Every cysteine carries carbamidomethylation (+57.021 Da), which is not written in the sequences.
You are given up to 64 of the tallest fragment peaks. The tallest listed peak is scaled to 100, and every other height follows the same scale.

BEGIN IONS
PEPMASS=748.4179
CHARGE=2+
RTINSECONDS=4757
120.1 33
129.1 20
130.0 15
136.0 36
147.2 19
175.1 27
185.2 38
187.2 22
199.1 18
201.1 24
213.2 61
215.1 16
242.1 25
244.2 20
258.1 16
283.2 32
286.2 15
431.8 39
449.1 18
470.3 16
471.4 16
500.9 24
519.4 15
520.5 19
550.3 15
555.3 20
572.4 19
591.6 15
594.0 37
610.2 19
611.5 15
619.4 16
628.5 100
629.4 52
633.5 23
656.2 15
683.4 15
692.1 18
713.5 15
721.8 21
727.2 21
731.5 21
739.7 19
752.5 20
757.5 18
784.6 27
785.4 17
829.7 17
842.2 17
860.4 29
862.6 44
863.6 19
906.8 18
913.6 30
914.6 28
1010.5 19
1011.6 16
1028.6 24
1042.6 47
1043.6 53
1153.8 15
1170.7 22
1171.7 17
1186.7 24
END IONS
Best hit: LVIQEEGVPGLWR, 0.99
Modified residues: none
Elemental formula: C69H110N18O19
Calculated monoisotopic mass: 1494.8195 Da
Explained intensity: 31%
Bond coverage: 8 of 12
Species: Toxoplasma gondii
Peak identities:
628.5	y5
213.2	b2
629.4	y5 iso1
1042.6	y9
185.2	a2
913.6	y8
175.1	y1
784.6	y7
1170.7	y10
752.5	b7-NH3
739.7	precursor-H2O^2
692.1	y12^2
1171.7	y10 iso1
785.4	y7 iso1

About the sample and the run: Source organism: Toxoplasma gondii. Protease for the digest: trypsin. Instrument | Orbitrap Eclipse. Fragment m/z values are accurate only to about 0.5.